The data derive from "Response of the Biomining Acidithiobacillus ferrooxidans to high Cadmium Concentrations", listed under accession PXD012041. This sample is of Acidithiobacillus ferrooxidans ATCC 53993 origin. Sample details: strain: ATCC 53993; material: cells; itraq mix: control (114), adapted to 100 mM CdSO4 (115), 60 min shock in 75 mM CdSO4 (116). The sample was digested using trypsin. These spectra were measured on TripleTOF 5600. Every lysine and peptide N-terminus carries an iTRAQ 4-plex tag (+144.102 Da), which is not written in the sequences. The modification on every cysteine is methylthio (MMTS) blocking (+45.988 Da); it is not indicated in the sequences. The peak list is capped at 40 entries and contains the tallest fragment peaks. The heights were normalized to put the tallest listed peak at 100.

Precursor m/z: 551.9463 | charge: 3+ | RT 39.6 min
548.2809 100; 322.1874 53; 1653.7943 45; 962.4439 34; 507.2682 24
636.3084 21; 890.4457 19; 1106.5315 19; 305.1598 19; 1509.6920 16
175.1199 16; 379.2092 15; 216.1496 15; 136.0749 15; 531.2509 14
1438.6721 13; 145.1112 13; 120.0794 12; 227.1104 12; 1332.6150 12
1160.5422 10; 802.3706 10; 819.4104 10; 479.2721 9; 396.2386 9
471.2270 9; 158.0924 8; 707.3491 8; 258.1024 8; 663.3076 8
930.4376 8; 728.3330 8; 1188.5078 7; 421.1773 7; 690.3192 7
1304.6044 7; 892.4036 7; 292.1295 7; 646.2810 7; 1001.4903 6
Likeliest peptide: AYQEAQRDPEFR
Est. probability: 90%
Not ruled out: none close
Chemical formula: C69[13C]3H108N21[15N]O23; Theoretical neutral mass: 1652.8029 Da; Error: +8.6 ppm; Protein: Tryptophan synthase beta chain (trpB, B5EK18); Position in protein: 35-46; Protein's organism: Acidithiobacillus ferrooxidans; Measured neutral mass: 1652.817 Da
Assignments: 175.1199 y1, 322.1874 y2, 548.2809 y4, 663.3076 y5, 819.4104 y6, 1438.6721 y11, 216.1496 b1, 379.2092 b2, 507.2682 b3, 636.3084 b4, 707.3491 b5, 1106.5315 b8, 1332.6150 b10, 158.0924 y1-NH3, 305.1598 y2-NH3, 531.2509 y4-NH3, 646.2810 y5-NH3, 930.4376 y7-NH3, 1001.4903 y8-NH3, 690.3192 b5-NH3, 479.2721 a3, 292.1295 int. YQ, 471.2270 int. AQRD, 120.0794 imm. F, 136.0749 imm. Y